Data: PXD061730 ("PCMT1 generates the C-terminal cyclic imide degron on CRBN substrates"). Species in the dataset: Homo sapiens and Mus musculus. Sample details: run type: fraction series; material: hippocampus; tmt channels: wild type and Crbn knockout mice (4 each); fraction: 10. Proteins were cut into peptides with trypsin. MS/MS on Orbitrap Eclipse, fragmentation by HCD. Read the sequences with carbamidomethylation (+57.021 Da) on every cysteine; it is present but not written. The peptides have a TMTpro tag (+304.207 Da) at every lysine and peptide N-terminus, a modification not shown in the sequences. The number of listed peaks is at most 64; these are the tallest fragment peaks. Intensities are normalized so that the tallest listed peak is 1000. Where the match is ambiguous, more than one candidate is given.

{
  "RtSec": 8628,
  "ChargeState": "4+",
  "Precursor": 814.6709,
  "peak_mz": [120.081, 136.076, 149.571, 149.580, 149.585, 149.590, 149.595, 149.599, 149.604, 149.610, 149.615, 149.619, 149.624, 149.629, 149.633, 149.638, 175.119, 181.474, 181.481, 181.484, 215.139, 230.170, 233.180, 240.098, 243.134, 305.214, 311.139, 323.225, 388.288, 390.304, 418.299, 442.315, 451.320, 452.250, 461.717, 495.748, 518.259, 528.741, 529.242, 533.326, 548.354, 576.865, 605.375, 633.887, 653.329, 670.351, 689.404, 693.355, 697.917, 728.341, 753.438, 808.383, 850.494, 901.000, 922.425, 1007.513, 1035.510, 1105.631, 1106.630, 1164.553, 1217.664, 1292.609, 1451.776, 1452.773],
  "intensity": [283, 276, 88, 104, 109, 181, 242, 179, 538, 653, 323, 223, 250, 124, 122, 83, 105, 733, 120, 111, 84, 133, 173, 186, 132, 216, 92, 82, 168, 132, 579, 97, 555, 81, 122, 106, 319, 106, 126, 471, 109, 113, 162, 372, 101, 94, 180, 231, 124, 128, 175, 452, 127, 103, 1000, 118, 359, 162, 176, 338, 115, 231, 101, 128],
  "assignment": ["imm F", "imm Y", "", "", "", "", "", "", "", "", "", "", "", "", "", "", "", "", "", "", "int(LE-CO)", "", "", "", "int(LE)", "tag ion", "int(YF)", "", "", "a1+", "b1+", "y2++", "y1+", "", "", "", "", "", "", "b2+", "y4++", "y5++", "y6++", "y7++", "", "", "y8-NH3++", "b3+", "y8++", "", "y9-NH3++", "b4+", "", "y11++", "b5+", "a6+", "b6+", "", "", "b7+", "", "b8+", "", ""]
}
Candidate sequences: {"IDCDNLEQYFMQQGGGPDKK": "99%"}
Modified residues: only the fixed ones
Elemental formula: C123[13C]21H226N30[15N]6O44S2
Calculated mass: 3254.6522 Da
Error: +0.7 ppm
Matched intensity: 50%
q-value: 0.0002
Precursor neutral mass: 3254.654 Da